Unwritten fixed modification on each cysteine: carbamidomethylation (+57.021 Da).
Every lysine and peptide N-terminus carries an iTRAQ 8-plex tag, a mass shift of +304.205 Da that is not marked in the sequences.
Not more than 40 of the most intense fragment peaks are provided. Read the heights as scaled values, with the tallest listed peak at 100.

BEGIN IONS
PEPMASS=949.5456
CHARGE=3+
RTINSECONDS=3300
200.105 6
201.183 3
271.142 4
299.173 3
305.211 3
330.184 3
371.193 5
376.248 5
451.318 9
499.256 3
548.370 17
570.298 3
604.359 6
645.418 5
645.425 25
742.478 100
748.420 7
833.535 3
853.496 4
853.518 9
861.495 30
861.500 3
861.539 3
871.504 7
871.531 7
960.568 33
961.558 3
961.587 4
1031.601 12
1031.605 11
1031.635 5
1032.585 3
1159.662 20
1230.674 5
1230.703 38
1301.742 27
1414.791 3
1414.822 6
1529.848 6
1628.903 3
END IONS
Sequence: ALDSGIVAQAALDVFTVEPPPK (prob. 99%)
Chemical formula: C116[13C]14H212N30[15N]2O38
Calculated mass: 2845.6051 Da
Precursor error: +3.5 ppm
Bond coverage: 16 of 21
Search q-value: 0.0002
Taxon: Arachis hypogaea
Precursor neutral mass: 2845.615 Da
Residues the ladder does not order: L2-D3, S4-G5, F15-E18
Labelled peaks: [(200.105, "int AQ"), (271.142, "int AQA"), (299.173, "int VAQ"), (305.211, "whole tag"), (371.193, "int AALD"), (376.248, "b1"), (451.318, "y1"), (548.370, "y2"), (604.359, "b3"), (645.425, "y3"), (742.478, "y4"), (748.420, "b5"), (861.500, "b6"), (960.568, "b7"), (1031.605, "b8"), (1159.662, "b9"), (1230.703, "b10"), (1301.742, "b11"), (1414.791, "y10-18"), (1414.822, "b12"), (1529.848, "b13"), (1628.903, "b14")]

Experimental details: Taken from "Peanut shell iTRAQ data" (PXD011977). The sample derives from Arachis hypogaea. Sample details: run type: fraction series; material: shell; extract: high-pH reversed-phase peptide fraction; itraq channels: mixed treatment conditions. The sample was digested using trypsin. Data acquired on TripleTOF 5600.